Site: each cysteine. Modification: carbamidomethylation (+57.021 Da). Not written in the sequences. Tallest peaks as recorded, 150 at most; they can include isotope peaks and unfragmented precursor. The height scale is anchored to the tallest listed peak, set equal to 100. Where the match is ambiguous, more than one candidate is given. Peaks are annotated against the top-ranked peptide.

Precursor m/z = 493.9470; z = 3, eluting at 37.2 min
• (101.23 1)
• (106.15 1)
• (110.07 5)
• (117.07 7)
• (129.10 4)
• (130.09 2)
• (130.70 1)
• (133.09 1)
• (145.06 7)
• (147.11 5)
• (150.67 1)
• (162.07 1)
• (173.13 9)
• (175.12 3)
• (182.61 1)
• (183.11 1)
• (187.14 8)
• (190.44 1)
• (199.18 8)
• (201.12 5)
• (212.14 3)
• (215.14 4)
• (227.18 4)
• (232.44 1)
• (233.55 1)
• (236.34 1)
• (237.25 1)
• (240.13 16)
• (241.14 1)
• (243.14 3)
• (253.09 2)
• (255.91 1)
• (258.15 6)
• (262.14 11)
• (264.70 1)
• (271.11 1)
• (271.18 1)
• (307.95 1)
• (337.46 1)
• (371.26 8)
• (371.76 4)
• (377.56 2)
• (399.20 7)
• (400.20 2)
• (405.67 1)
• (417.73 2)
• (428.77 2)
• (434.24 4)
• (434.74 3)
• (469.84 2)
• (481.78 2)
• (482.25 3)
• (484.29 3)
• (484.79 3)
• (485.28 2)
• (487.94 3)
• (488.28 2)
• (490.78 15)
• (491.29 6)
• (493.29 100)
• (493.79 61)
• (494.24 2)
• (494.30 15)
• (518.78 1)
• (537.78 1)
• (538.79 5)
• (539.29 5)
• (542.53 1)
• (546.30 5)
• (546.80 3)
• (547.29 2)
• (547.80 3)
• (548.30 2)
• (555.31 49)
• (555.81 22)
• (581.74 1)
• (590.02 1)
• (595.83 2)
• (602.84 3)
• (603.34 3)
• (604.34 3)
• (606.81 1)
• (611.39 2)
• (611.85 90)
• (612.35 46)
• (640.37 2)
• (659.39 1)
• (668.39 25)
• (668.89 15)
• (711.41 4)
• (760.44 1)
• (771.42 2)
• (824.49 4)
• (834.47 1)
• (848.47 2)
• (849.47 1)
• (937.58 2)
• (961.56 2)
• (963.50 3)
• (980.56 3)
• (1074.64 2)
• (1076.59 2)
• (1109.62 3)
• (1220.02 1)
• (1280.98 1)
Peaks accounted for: y10²⁺ 611.85 | y9²⁺ 555.31 | y10²⁺+i 612.35 | y11²⁺ 668.39 | y9²⁺+i 555.81 | b3-H2O 240.13 | y11²⁺+i 668.89 | y8²⁺ 490.78 | y2 262.14 | SL-CO internal 173.13 | LL-CO internal 199.18 | b2 145.06 | a2 117.07 | y3 399.20 | b3 258.15 | y8²⁺+i 491.29 | y9-H2O²⁺ 546.30 | SL internal 201.12 | y1 147.11 | H immonium 110.07 | LE-CO internal 215.14 | y1-H2O 129.10 | y7²⁺ 434.24 | LL internal 227.18 | precursor-H2O³⁺ 487.94 | y9-NH3²⁺ 546.80 | y8 980.56 | y10-NH3²⁺ 603.34 | y7²⁺+i 434.74 | LE internal 243.14 | y10-H2O²⁺ 602.84 | y1-NH3 130.09 | HD internal 253.09 | y8-H2O²⁺ 481.78 | precursor-H2O³⁺+i 488.28 | y9-NH3²⁺+i 547.29 | y3+i 400.20 | SL-H2O internal 183.11 | b3-H2O+i 241.14
Putative IDs: {"GSLLELQRALHDK": 0.99}
Mods: none; Calculated mass: 1478.8205 Da; Mass error: -0.9 ppm; Source protein: Nesprin-1 (SYNE1, Q8NF91); Location: 6174-6186; Organism: Homo sapiens

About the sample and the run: organism=Homo sapiens. Digestion protease: trypsin. Fragment ions were generated by HCD.